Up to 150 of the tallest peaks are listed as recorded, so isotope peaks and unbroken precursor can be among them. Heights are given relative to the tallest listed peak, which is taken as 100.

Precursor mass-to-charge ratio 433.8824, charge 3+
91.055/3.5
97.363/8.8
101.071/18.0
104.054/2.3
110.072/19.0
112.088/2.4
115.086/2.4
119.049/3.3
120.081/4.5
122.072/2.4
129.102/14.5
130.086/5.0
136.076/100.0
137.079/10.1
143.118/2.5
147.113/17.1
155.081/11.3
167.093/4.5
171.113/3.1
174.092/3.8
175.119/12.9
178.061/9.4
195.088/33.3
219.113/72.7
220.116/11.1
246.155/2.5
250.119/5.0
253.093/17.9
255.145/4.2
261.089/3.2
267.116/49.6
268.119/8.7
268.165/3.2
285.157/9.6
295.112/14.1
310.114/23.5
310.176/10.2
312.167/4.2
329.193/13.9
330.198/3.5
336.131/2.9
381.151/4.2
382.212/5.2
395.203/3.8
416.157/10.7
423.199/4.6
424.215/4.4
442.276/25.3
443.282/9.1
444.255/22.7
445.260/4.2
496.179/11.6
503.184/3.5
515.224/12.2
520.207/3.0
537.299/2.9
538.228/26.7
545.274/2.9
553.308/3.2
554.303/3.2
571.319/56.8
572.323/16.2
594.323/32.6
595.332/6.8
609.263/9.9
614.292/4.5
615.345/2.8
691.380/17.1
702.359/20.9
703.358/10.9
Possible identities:
- GHDIDAPGLNYK: confident, 99%
Matched intensity: 40% | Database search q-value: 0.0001 | Measured neutral mass: 1298.625 Da
Ions assigned:
y1: 147.11
y2: 310.18
y3: 424.22
y4: 537.30
y5: 594.32
y6: 691.38
b2: 195.09
b3: 310.11
b4: 423.20
b5: 538.23
b6: 609.26
y1-H2O: 129.10
y1-NH3: 130.09
a2: 167.09
a4: 395.20
int PGL: 268.17
int GLN: 285.16
int PGLNY: 545.27
H immonium: 110.07
Y immonium: 136.08
Y immonium M+1: 137.08
y5 M+1: 595.33
Further peaks fit a co-eluting peptide: YMELGPR [z=2] - y1 175.12, b2 295.11, y3 329.19, y4 442.28, y5 571.32, y6 702.36

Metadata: The sample material stems from Escherichia coli. The peptides result from digestion with trypsin. The instrument in this experiment was Q Exactive.